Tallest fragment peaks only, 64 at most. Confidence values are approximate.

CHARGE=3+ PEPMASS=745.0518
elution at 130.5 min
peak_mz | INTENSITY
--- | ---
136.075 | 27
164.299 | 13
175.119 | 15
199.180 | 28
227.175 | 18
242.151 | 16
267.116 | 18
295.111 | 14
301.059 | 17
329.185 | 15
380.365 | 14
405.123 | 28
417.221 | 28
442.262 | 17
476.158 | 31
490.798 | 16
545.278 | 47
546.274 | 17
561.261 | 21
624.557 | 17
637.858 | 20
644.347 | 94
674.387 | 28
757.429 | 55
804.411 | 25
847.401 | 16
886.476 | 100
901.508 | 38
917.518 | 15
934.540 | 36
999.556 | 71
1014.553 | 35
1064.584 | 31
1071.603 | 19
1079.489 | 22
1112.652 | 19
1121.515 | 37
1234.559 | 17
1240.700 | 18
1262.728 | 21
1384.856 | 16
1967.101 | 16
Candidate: YMSVNQAAQQLLEIVQNQR, firm
Elemental formula: C95H157N29O31S
Error: +0.7 ppm
Share of listed intensity explained: 52%
Cleavages seen: 10 of 18
Protein's organism: Homo sapiens
Precursor neutral mass: 2232.134 Da
Fragment annotation: 136.075 -> Y immonium | 175.119 -> y1 | 199.180 -> LL-CO internal | 227.175 -> LL internal | 242.151 -> QL internal | 267.116 -> a2 | 295.111 -> b2 | 417.221 -> y3 | 545.278 -> y4 | 644.347 -> y5 | 757.429 -> y6 | 886.476 -> y7 | 999.556 -> y8 | 1112.652 -> y9 | 1121.515 -> b10 | 1240.700 -> y10

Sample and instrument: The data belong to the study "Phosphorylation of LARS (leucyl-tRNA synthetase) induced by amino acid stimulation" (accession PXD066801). Taxonomy: Homo sapiens. Conditions of this sample: strain: HEK293T; material: cells; genotype: overexpression of FLAG-tagged LARS; extract: anti-FLAG affinity purification, in-gel digest of LARS band. Digestion of the proteins employed trypsin. Instrument of acquisition: Orbitrap Eclipse.